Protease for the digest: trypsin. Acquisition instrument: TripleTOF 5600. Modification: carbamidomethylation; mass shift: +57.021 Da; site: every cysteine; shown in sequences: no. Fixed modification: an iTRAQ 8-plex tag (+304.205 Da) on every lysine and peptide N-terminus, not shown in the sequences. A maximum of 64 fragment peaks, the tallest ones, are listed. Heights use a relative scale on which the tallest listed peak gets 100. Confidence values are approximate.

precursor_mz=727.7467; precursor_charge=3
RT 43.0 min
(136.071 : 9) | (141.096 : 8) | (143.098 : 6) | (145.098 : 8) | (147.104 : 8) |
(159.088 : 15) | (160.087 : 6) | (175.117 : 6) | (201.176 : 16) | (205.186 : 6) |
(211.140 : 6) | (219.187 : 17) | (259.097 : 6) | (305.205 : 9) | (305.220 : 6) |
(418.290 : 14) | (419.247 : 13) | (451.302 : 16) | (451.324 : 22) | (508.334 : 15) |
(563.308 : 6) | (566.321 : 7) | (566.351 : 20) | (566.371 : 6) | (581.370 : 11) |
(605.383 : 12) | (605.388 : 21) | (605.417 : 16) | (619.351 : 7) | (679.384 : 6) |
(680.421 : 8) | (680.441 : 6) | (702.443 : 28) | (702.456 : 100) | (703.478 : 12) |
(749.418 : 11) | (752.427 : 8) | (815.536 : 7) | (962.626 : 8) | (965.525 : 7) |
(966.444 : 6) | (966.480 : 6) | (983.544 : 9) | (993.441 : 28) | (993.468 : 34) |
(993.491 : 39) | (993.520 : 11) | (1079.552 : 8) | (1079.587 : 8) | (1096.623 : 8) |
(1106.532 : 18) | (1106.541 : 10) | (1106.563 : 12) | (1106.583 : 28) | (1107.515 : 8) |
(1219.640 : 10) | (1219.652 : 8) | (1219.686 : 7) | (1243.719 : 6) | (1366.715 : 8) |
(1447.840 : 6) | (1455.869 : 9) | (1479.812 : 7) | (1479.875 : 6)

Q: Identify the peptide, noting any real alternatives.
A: NSGWEDLIFIPPGK
Estimated confidence: confident, 99%

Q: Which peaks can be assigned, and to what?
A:
451.324	y1
508.334	y2
563.308	b3
605.388	y3
702.443	y4
815.536	y5
993.468	b6
1106.541	b7
1219.640	b8
1366.715	b9

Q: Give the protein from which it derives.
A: Protein TIC 22, chloroplastic (Ahy_A07g034235, A0A445CB82), residues 251 to 264 (not unique: other genes encoding it, 1).

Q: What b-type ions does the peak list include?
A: b3, b6, b7, b8 and b9.

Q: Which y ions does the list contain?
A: y1, y2, y3, y4 and y5.

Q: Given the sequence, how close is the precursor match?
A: m/z (calc) = 727.7436; error = +4.2 ppm.